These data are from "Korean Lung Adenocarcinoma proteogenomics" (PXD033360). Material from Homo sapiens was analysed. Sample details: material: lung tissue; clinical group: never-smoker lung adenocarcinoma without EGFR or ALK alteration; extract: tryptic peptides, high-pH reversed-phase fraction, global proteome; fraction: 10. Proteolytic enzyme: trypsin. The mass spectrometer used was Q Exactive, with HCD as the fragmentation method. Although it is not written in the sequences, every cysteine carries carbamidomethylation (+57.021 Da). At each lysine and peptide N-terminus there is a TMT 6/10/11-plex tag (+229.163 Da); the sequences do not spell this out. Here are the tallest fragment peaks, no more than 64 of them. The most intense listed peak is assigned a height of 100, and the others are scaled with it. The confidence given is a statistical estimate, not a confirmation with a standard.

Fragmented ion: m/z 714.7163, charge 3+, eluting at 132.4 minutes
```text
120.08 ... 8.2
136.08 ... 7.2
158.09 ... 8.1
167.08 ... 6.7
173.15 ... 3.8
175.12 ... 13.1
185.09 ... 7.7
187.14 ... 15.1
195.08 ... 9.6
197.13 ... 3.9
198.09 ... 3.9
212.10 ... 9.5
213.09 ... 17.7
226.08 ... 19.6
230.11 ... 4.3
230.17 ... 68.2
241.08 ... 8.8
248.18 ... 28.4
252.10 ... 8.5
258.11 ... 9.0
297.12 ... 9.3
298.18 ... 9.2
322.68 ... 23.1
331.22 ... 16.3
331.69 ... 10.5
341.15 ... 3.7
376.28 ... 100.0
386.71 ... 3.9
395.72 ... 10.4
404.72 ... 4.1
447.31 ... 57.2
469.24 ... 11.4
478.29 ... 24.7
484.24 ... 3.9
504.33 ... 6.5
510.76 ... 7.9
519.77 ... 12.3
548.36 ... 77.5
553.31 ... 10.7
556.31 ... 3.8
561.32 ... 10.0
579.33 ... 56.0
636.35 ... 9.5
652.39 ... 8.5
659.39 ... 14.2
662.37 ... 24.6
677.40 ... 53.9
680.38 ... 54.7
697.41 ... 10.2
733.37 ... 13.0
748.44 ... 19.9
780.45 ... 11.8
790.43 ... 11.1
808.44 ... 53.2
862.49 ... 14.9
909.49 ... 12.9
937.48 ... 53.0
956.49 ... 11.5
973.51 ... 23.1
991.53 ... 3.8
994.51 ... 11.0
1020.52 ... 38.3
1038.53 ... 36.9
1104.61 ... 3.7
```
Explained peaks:
376.28 → y1+ +K
447.31 → y2+ +A
548.36 → y3+ +T
677.40 → y4+ +E
748.44 → y5+ +A
862.49 → y6+ +N
991.53 → y7+ +T[Formyl]
1104.61 → y8+ +I
331.22 → b1+ +T
478.29 → b2+ +F
579.33 → b3+ +T
680.38 → b4+ +T
808.44 → b5+ +Q
937.48 → b6+ +E
1038.53 → b7+ +T
659.39 → y4-H2O+
973.51 → y7-H2O+
561.32 → b3-H2O+
662.37 → b4-H2O+
790.43 → b5-H2O+
1020.52 → b7-H2O+
652.39 → a4+
780.45 → a5+
909.49 → a6+
212.10 → internal TQ-H2O
230.11 → internal TQ
258.11 → internal QE
120.08 → Imm-F
230.17 → whole tag
Rank 1: TFTTQETIT[Formyl]NAETAK (high, 90%)
Elemental formula: C87[13C]8H154N20[15N]2O33; Precursor mass error: +0.6 ppm; Organism: Homo sapiens; Neutral mass: 2141.127 Da; Stretches of unproven order: none